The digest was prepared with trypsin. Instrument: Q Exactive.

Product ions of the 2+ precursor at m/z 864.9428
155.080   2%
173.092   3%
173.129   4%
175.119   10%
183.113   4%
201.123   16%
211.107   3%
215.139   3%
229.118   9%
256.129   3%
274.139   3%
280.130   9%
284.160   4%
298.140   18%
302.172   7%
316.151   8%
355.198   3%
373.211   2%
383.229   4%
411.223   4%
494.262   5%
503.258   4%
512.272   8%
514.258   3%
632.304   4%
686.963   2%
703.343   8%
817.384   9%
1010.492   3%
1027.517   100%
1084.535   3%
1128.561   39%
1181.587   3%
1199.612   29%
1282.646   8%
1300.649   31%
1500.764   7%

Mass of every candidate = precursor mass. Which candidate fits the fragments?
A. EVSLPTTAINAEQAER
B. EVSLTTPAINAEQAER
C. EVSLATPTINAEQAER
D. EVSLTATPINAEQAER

D, EVSLTATPINAEQAER. Matched b and y ions: 9 for A, 10 for B, 10 for C and 13 for D.

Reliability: 0.99
Peaks accounted for:
- 155.080: TA-18 internal
- 173.092: TA internal
- 175.119: y1
- 201.123: a2
- 211.107: b2-18
- 215.139: LT internal
- 229.118: b2
- 256.129: TAT-18 internal
- 274.139: TAT internal
- 284.160: SLT-18 internal
- 298.140: b3-18
- 302.172: SLT internal
- 316.151: b3
- 373.211: SLTA internal
- 383.229: ATPI internal
- 411.223: b4-18
- 503.258: y4
- 512.272: b5-18
- 514.258: y9(2+)
- 632.304: y5
- 703.343: y6
- 817.384: y7
- 1010.492: y9-17
- 1027.517: y9
- 1128.561: y10
- 1181.587: y11-18
- 1199.612: y11
- 1282.646: y12-18
- 1300.649: y12
- 1500.764: y14